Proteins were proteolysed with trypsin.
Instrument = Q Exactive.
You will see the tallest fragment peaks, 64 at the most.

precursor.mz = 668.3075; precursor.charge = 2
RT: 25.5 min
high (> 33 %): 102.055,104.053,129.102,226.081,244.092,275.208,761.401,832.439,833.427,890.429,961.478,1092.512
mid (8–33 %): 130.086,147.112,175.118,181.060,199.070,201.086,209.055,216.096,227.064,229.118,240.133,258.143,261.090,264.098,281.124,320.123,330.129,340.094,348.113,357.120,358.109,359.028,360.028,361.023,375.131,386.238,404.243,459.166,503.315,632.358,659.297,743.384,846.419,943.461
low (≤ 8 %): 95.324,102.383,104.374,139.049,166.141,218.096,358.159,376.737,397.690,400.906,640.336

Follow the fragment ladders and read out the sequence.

Given a precursor m/z of 668.3075 and a charge of 2+, the neutral mass equals 1334.600 Da.

We read the y series from the C-terminus, starting from water plus a proton (19.018):
y1 147.112: +128.094 = K
y2 275.208: +128.096 = K
y3 404.243: +129.035 = E
y4 503.315: +99.072 = V
y5 632.358: +129.043 = E
y6 761.401: +129.043 = E
y7 832.439: +71.038 = A
y8 961.478: +129.039 = E
y9 1092.512: +131.034 = M
Gap from the last y ion to MH+: 243.10 = a gap consistent with D + Q, or E + N, or G + W

b series, N-terminal end first, starting from the mass of a proton (1.007):
b2 244.092: +243.085 = a gap consistent with D + Q, or E + N, or G + W
b3 375.131: +131.039 = M

From these steps alone: [243.085]MEAEEVEKK.

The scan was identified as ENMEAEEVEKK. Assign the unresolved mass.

243.085 = EN (calculated 243.086)
Peptide mass: 1334.602 Da (calculated).

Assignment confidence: 99%
Annotation:
m/z 129.102: y1-H2O
m/z 244.092: b2
m/z 832.439: y7
m/z 226.081: b2-H2O
m/z 961.478: y8
m/z 104.053: imm(M)
m/z 275.208: y2
m/z 102.055: a1
m/z 761.401: y6
m/z 1092.512: y9
m/z 147.112: y1
m/z 240.133: internal EK-H2O
m/z 130.086: y1-NH3
m/z 261.090: internal ME
m/z 330.129: internal EAE
m/z 404.243: y3
m/z 632.358: y5
m/z 357.120: b3-H2O
m/z 201.086: internal EA
m/z 375.131: b3
m/z 659.297: prec-H2O(2+)
m/z 503.315: y4
m/z 227.064: b2-NH3
m/z 943.461: y8-H2O
m/z 459.166: internal EAEE
m/z 743.384: y6-H2O
m/z 358.109: b3-NH3
m/z 386.238: y3-H2O
m/z 258.143: internal EK
m/z 229.118: internal EV
m/z 216.096: a2
m/z 358.159: internal EEV